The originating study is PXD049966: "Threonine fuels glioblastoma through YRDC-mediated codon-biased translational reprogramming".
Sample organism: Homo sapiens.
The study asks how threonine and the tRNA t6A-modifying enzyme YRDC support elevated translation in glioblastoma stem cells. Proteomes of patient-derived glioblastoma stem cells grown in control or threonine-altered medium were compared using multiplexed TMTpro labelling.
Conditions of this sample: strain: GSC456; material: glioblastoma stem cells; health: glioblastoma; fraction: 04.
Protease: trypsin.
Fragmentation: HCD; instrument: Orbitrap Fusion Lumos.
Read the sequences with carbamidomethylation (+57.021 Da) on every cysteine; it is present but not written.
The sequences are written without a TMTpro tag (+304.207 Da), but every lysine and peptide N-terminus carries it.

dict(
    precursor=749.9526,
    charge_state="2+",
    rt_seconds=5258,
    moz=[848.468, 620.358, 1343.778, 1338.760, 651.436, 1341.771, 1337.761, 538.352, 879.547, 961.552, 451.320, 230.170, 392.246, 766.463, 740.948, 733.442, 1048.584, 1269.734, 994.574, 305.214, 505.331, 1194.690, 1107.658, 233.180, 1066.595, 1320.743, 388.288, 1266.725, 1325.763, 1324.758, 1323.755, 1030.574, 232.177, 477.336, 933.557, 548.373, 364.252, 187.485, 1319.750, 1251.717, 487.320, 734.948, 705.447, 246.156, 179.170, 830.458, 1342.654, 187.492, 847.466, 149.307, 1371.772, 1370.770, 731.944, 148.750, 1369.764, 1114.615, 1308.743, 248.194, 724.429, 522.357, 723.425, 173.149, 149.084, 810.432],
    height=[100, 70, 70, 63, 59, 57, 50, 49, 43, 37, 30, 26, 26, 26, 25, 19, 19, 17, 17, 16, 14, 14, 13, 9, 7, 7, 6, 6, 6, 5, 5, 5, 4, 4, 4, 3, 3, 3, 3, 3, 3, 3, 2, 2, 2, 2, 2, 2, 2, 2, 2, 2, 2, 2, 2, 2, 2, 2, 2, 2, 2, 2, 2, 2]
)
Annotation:
m/z 451.320: y1 +K
m/z 538.352: y2 +S
m/z 651.436: y3 +I
m/z 766.463: y4 +D
m/z 879.547: y5 +L
m/z 994.574: y6 +D
m/z 1107.658: y7 +L
m/z 392.246: b1 +S
m/z 505.331: b2 +L
m/z 620.358: b3 +D
m/z 733.442: b4 +L
m/z 848.468: b5 +D
m/z 961.552: b6 +I
m/z 1048.584: b7 +S
m/z 487.320: b2-18
m/z 830.458: b5-18
m/z 1030.574: b7-18
m/z 364.252: a1
m/z 477.336: a2
m/z 705.447: a4
m/z 933.557: a6
m/z 740.948: precursor-18^2
m/z 305.214: intact tag
Best candidate: SLDLDISK
How sure: high
PTMs: only the fixed ones; Monoisotopic mass: 1497.8900 Da; Cleavages seen: 7 of 7; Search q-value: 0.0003; Order taken from the database: none